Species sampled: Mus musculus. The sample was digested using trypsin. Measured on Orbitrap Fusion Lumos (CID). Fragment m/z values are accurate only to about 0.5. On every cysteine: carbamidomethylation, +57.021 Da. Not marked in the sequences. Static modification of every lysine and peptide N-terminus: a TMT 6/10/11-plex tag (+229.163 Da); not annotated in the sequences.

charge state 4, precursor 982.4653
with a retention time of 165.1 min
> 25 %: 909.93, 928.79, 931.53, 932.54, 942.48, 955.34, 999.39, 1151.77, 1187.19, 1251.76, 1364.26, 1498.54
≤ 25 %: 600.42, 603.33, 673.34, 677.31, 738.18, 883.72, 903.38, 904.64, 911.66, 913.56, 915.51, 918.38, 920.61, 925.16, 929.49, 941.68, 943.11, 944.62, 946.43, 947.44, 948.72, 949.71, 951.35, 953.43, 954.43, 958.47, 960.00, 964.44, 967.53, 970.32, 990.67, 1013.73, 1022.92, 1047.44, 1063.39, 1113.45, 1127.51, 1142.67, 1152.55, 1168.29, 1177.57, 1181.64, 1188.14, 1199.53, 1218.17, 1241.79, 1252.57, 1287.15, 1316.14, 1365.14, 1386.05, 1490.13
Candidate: ILFQEAPNGPGAEAPEEEELTPCSQEAEPYTHR picked at isotope +1
ID confidence: very likely, 90%
Elemental formula: C167[13C]4H258N43[15N]O60S
Protein match: Serine/threonine-protein kinase TAO2 (Taok2, Q6ZQ29)
Precursor neutral mass: 3925.832 Da (M+1 peak)
Order not fixed by the main ion series: I1-F3, Q4-A6, P7-N8, P10-G11, P15-E17, E18-E28, P29-R33
Peak annotations:
  603.33 b3
  673.34 y5
  909.93 y24+++
  913.56 b6-H2O
  928.79 y25+++
  931.53 b6
  932.54 b6 iso1
  990.67 b17++
  999.39 y27+++
  1113.45 y9-NH3
  1142.67 b8
  1151.77 y19++
  1181.64 b9-H2O
  1187.19 y20++
  1199.53 b9 or y10-H2O
  1251.76 y21++
  1287.15 y22++
  1364.26 y24++
  1498.54 y27++